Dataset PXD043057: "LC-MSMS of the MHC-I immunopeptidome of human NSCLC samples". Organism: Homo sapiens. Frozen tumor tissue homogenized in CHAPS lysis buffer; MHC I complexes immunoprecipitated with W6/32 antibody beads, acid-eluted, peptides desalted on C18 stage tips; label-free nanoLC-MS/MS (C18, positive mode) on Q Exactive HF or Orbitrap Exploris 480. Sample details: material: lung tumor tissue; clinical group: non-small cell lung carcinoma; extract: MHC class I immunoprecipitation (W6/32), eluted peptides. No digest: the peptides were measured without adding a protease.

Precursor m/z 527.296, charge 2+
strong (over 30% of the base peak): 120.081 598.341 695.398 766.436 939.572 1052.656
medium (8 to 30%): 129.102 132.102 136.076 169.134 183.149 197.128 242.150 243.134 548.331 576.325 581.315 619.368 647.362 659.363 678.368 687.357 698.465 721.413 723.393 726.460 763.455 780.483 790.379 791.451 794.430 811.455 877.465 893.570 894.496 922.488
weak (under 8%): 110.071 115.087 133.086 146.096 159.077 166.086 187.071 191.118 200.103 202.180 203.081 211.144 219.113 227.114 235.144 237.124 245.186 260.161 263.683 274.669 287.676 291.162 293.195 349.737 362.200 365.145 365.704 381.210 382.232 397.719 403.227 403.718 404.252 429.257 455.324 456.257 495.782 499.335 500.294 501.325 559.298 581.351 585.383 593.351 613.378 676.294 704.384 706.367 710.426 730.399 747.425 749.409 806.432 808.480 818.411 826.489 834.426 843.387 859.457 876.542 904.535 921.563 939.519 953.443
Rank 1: SRKGFFAQI (confidence 0.99)
Mods: none | Formula: C49H76N14O12 | Share of listed intensity explained: 40% | Species: Homo sapiens
Fragment assignments:
132.102 → y1
260.161 → y2
429.257 → b4
576.325 → b5
723.393 → b6
362.200 → b6²⁺
794.430 → b7
397.719 → b7²⁺
922.488 → b8
242.150 → y2-H2O
243.134 → y2-NH3
227.114 → b2-NH3
559.298 → b5-NH3
706.367 → b6-NH3
548.331 → a5
695.398 → a6
766.436 → a7
894.496 → a8
120.081 → imm F